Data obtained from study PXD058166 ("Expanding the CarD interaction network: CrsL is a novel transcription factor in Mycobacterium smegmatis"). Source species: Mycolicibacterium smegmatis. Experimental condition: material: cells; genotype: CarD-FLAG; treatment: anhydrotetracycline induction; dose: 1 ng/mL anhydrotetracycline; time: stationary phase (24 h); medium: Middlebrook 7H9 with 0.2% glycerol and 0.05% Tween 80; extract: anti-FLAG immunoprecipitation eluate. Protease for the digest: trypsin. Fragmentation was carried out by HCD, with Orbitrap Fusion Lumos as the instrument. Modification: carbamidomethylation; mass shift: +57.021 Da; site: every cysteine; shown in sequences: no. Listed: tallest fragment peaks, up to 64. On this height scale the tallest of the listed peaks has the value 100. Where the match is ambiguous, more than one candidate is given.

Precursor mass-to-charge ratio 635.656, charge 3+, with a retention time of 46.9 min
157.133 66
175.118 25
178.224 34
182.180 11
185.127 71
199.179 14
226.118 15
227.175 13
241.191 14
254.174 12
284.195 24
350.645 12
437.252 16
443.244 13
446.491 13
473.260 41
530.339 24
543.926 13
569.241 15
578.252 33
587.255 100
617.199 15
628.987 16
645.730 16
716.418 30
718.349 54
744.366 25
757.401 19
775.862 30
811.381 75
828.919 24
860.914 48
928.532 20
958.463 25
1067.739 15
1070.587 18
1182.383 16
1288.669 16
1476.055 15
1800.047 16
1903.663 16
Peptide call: ALVADM[+15.9949]SDQEIWNLKR
Assignment confidence: high
Modifications: oxidation on M6
Elemental formula: C82H133N23O27S
Share of listed intensity explained: 45%
Backbone bonds with an ion: 8 of 15
Protein match: Pyruvate dehydrogenase E1 component (aceE, A0R0B0)
Residues: 376-391
Protein's organism: Mycolicibacterium smegmatis
Measured neutral mass: 1903.946 Da
Fragment annotation: 157.13 = a(2)+, 175.12 = y(1)+, 185.13 = b(2)+, 284.20 = b(3)+, 530.34 = y(4)+, 716.42 = y(5)+, 718.35 = y(11)++, 775.86 = y(12)++, 811.38 = y(13)++, 828.92 = y(14)-CH4SO++, 860.91 = y(14)++, 1288.67 = y(10)+